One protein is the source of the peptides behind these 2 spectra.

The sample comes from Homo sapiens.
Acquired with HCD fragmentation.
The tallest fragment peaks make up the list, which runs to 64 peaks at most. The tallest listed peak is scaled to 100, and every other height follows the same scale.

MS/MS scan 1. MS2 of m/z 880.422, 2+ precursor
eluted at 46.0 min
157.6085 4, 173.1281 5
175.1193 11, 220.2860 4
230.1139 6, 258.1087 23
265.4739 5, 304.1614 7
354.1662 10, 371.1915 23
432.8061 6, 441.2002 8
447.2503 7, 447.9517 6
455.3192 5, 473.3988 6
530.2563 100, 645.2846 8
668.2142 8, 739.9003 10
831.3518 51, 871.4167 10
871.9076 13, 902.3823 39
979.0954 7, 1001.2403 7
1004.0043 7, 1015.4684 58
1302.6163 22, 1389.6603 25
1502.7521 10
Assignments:
175.1193  y1
230.1139  a2
258.1087  b2
304.1614  y2
354.1662  b3-NH3
371.1915  b3
441.2002  b4-NH3
530.2563  y4
645.2846  y5
831.3518  y7
871.4167  precursor-H2O++
871.9076  precursor-NH3++
902.3823  y8
1015.4684  y9
1302.6163  y12
1389.6603  y13
Candidates, best first:
  QELSSSILAGEDPEER, probability 99%

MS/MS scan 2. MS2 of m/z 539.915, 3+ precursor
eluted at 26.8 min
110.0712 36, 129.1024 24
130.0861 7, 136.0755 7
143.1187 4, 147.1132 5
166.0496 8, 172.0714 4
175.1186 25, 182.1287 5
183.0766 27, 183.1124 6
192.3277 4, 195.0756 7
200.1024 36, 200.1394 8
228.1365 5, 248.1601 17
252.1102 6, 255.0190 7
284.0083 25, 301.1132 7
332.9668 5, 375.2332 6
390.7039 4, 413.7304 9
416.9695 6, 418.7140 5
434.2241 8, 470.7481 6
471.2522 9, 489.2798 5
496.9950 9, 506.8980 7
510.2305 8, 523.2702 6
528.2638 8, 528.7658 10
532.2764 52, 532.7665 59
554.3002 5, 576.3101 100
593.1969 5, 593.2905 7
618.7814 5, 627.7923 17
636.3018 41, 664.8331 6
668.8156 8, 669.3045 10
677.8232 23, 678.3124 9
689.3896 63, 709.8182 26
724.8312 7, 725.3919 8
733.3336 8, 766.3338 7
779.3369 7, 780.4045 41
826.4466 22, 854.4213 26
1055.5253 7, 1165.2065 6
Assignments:
110.0712  imm. H
175.1186  y1
183.0766  b2-NH3
200.1024  b2
252.1102  int(NH)
375.2332  y3
413.7304  y7++
470.7481  y8++
489.2798  y4
528.2638  y9++
528.7658  y9++ isotope
576.3101  y5
627.7923  y11-NH3++
636.3018  y11++
677.8232  y12-CH4SO++
689.3896  y6
709.8182  y12++
826.4466  y7
1055.5253  y9
Candidates, best first:
  AQM[Oxidation]SEDNHLSNTVR, probability 99%

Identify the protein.
Presenilin-1 (PSEN1, P49768).

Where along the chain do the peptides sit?
AQMSEDNHLSNTVR (14-27), QELSSSILAGEDPEER (362-377).

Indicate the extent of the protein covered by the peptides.
They cover 6% of the protein, 30 of its 467 residues.